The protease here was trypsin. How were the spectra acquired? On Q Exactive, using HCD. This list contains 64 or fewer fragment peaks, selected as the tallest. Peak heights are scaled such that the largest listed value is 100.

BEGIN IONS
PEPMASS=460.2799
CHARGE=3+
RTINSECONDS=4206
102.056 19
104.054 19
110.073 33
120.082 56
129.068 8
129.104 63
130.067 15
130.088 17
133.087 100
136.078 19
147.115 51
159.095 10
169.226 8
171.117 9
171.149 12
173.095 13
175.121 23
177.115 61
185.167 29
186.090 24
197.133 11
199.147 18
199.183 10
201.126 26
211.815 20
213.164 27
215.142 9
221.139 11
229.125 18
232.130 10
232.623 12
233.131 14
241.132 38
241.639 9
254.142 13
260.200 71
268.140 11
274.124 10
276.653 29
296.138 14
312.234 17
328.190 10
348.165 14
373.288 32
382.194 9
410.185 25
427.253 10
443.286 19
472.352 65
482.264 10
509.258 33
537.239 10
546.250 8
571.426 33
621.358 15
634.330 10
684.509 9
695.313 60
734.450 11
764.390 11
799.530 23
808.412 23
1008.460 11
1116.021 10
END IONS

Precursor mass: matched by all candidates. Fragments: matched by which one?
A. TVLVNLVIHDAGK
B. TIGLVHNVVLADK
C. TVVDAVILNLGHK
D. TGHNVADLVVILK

Option D. Looking at matched b and y ions, we get 2 for A, 2 for B, 2 for C and 11 for D.

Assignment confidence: 0.99
Identified fragments: 260.20 y2 | 472.35 y4 | 129.10 y1-H2O | 695.31 b7 | 147.12 y1 | 110.07 immonium H | 509.26 b5 | 571.43 y5 | 373.29 y3 | 410.19 b4 | 808.41 b8 | 799.53 y7 | 312.23 internal LVV | 130.09 y1-NH3 | 348.17 b7^2 | 296.14 b3 | 268.14 a3 | 328.19 internal DLV | 684.51 y6